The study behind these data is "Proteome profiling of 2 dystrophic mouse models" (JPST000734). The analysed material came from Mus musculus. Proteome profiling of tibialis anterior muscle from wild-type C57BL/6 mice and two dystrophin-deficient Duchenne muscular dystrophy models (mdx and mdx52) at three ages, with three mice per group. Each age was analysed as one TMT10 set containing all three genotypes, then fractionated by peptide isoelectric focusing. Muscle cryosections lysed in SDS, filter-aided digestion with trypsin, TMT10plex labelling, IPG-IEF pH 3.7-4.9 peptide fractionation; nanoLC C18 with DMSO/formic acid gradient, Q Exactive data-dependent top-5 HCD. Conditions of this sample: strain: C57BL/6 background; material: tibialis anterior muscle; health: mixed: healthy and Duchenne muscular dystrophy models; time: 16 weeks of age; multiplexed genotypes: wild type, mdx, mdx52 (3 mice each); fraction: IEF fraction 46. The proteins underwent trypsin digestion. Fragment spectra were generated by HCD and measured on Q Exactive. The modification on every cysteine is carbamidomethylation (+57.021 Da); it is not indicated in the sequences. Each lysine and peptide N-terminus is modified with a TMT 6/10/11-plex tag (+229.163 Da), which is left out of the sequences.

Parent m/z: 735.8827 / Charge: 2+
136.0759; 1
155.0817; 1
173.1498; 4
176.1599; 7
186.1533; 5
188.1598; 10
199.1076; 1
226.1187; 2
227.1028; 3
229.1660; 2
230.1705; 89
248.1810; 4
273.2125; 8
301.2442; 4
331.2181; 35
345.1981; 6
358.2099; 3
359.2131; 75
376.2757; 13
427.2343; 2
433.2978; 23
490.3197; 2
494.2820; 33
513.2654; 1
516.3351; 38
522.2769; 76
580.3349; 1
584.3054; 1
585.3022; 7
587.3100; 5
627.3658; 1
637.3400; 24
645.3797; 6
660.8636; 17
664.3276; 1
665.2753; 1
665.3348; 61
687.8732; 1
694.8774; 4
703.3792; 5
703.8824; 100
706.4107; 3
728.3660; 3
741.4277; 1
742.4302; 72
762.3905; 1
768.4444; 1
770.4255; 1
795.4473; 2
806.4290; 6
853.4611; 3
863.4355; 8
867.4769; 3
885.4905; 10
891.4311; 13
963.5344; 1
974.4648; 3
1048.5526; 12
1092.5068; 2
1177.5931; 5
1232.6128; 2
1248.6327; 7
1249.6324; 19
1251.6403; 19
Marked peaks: 136.0759 = Y immonium; 199.1076 = internal PE-28; 227.1028 = internal PE; 230.1705 = cleaved tag; 331.2181 = a1; 359.2131 = b1; 376.2757 = y1; 433.2978 = y2; 494.2820 = a2; 516.3351 = y3-64; 522.2769 = b2; 580.3349 = y3; 637.3400 = a3; 645.3797 = y4-64; 665.3348 = b3; 703.8824 = precursor-64^2+; 742.4302 = y5-64; 762.3905 = b4; 806.4290 = y5; 863.4355 = a5; 885.4905 = y6-64; 891.4311 = b5; 974.4648 = b6-64; 1048.5526 = y7-64
Interpretation: EYE[Methyl]PEM[Oxidation]GK
Probability: 90%
Theoretical neutral mass: 1469.7478 Da
Precursor error: +2.1 ppm
Intensity explained: 80%
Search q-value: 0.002
Order taken from the database: none